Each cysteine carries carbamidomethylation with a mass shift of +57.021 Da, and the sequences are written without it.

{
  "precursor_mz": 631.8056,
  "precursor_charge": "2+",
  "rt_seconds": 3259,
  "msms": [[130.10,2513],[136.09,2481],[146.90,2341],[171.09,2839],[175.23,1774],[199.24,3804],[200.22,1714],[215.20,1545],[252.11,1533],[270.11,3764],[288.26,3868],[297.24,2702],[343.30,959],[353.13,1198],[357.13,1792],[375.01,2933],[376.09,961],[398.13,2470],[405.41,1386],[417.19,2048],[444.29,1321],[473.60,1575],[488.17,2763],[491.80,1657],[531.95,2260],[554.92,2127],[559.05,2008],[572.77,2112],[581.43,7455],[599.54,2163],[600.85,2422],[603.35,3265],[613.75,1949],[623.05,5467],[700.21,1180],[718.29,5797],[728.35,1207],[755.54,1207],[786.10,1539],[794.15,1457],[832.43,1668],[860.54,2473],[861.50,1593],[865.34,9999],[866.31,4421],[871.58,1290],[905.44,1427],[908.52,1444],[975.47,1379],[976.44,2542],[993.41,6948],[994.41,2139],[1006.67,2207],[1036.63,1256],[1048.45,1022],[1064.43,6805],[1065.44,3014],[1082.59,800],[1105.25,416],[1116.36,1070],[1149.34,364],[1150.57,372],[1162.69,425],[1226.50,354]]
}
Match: [Gln->pyro-Glu]-QSAQLM[Oxidation]STELR
Probability: 0.98
Molecular formula: C51H87N15O20S
Calculated mass: 1261.5973 Da
Share of listed intensity explained: 44%
Bond coverage: 6 of 10
Protein match: MAM domain-containing 2a (mamdc2a, A0A0R4ITP4)
Position in protein: 562-572
Measured neutral mass: 1261.597 Da
Stretches of unproven order: Q1-S2, L5-T8
Interpreted peaks: 175.23 (y1), 288.26 (y2), 417.19 (y3), 865.34 (y7), 993.41 (y8), 1064.43 (y9), 199.24 (b2), 270.11 (b3), 398.13 (b4), 975.47 (b9), 976.44 (y8-NH3), 252.11 (b3-H2O), 728.35 (b7-NH3), 171.09 (a2), 623.05 (precursor-H2O^2), 866.31 (y7+i), 994.41 (y8+i), 1065.44 (y9+i)

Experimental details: The biological source of the sample is Danio rerio. Recorded for this sample: material: extracellular vesicles. The digesting enzyme was trypsin. These are HCD spectra acquired on LTQ Orbitrap. Fragment m/z values are accurate only to about 0.5.